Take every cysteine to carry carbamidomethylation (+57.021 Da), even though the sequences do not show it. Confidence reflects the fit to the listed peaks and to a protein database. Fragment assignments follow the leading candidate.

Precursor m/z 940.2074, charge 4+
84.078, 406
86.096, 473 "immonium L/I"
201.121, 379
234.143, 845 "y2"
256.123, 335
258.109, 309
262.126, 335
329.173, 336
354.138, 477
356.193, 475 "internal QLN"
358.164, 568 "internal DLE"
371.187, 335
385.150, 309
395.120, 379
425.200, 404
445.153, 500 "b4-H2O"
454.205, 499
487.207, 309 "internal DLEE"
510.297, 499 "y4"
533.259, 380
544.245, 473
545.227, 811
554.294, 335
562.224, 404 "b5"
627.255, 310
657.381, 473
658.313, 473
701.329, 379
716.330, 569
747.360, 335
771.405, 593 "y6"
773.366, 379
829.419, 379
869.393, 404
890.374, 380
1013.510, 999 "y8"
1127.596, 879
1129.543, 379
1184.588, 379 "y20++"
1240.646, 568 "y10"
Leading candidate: NSCTVITDLEEQLNQLTEDNAELNNQNFYLSK
Estimated confidence: low

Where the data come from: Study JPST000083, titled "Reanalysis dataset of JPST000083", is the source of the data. Sample source (organism): Homo sapiens. Sample details: strain: 414C2 induced pluripotent stem cell line; material: cells. The peptides result from digestion with trypsin. Spectrometer: TripleTOF 5600.